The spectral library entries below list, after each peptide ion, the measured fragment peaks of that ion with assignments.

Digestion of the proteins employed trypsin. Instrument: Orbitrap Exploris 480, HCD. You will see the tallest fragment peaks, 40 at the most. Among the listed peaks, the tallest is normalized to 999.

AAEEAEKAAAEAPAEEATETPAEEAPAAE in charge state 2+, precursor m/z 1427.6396
- (387.19, 999) (y4)
- (884.40, 547) (y9)
- (1142.53, 482) (b12)
- (458.22, 264) (y5)
- (871.41, 245) (b9)
- (1071.49, 233) (b11)
- (498.22, 221) (internal PAEEA)
- (985.44, 216) (y10)
- (1970.87, 178) (b20)
- (1712.75, 154) (y17)
- (942.45, 154) (b10)
- (169.10, 153) (internal AP)
- (800.38, 151) (b8)
- (240.13, 134) (internal APA)
- (1869.83, 131) (b19)
- (829.36, 115)
- (1326.57, 114)
- (599.27, 97) (internal PAEEAT)
- (427.18, 96) (internal PAEE)
- (1639.75, 85) (b17)
- (1713.72, 81)
- (1409.66, 79)
- (737.34, 79)
- (158.63, 78)
- (1568.70, 78) (b16)
- (1439.66, 77) (b15)
- (219.10, 68) (y2)
- (542.29, 67)
- (601.24, 67) (b6)
- (298.14, 60) (internal EAP)
- (1013.49, 60)
- (1124.52, 57) (b12-H2O)
- (811.34, 57)
- (900.39, 57)
- (1310.61, 51) (b14)
- (729.34, 51) (b7)
- (671.34, 50)
- (1952.87, 50) (b20-H2O)
- (1740.80, 49) (b18)
- (1783.78, 48) (y18)
Est. probability: 99%

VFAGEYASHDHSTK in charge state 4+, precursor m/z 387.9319
- (120.08, 999) (Imm-F)
- (533.30, 920)
- (136.08, 430) (Imm-Y)
- (219.15, 263) (a2)
- (129.10, 262) (y1-H2O)
- (616.27, 255) (y11(2+))
- (416.26, 192)
- (355.87, 185)
- (464.77, 180)
- (191.12, 176) (internal FA-CO)
- (523.24, 168) (y9(2+))
- (441.71, 167) (y8(2+))
- (406.19, 165) (y7(2+))
- (102.05, 163) (Imm-E)
- (360.20, 150)
- (147.11, 142) (y1)
- (345.22, 135)
- (481.23, 118)
- (524.79, 118)
- (110.07, 113) (Imm-H)
- (811.37, 111) (y7)
- (651.79, 106) (y12(2+))
- (175.12, 104)
- (247.14, 100) (b2)
- (297.10, 99)
- (129.07, 97) (internal AG)
- (187.07, 89) (internal GE)
- (472.25, 87) (y4)
- (607.26, 81) (y11-H2O(2+))
- (882.41, 79) (y8)
- (382.54, 78)
- (374.20, 78)
- (362.66, 77)
- (227.04, 74)
- (173.09, 74)
- (159.08, 73) (internal AS)
- (317.66, 73)
- (130.09, 70) (y1-NH3)
- (219.11, 68) (internal FA)
- (382.22, 65)
Est. probability: 99%